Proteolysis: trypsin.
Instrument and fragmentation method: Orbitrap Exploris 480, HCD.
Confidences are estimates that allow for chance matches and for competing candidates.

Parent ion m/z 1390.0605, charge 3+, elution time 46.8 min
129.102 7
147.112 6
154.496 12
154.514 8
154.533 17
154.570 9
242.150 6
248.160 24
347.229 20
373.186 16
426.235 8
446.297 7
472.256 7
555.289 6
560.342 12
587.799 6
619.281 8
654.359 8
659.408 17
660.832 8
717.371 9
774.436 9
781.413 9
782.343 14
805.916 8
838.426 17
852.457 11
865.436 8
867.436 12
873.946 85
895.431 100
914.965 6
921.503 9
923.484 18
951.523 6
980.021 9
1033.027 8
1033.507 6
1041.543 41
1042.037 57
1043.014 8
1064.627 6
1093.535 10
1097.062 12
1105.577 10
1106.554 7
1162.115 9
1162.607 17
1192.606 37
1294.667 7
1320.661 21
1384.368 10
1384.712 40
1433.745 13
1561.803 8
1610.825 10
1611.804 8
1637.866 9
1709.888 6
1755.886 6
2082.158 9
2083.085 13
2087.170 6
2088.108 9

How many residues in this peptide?
It has 36 residues.

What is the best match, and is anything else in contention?
RGFEEYLPTVQLQNAVLQPFQVTNTMNKFDVNVVTK, 0.99

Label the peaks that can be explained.
129.10 -> y1-H2O | 147.11 -> y1 | 242.15 -> QL internal | 248.16 -> y2 | 347.23 -> y3 | 373.19 -> QPF internal | 426.24 -> PTVQ internal | 446.30 -> y4 | 472.26 -> PFQV internal | 560.34 -> y5 | 587.80 -> b10-H2O++ | 619.28 -> b5 | 659.41 -> y6 | 660.83 -> b11++ | 717.37 -> b12++ | 774.44 -> y7 | 781.41 -> b13++ | 782.34 -> b6 | 805.92 -> y14++ | 838.43 -> b14++ | 865.44 -> b15-NH3++ | 867.44 -> a7 | 873.95 -> b15++ | 895.43 -> b7 | 914.97 -> b16-NH3++ | 921.50 -> y8 | 923.48 -> b16++ | 980.02 -> b17++ | 1033.03 -> y18-NH3++ | 1041.54 -> y18++ | 1042.04 -> y18++ isotope | 1093.54 -> b9 | 1097.06 -> y19-NH3++ | 1105.58 -> y19++ | 1162.12 -> y20++ | 1162.61 -> y20++ isotope | 1192.61 -> b10 | 1320.66 -> b11 | 1384.37 -> precursor-NH3+++ | 1384.71 -> precursor-NH3+++ isotope | 1433.75 -> b12 | 1561.80 -> b13 | 1610.83 -> y14 | 1709.89 -> y15

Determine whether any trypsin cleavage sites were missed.
Missed after R1 and K28; count 2.

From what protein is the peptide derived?
Small ribosomal subunit protein uS9 (rpsI, B2URH5), residues 34 to 69.

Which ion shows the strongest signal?
That's b7 at m/z 895.431, in other words the first 7 residues (RGFEEYL), charge 1+.

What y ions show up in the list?
y1, y2, y3, y4, y5, y6, y7, y8, y14, y15, y18, y19 and y20.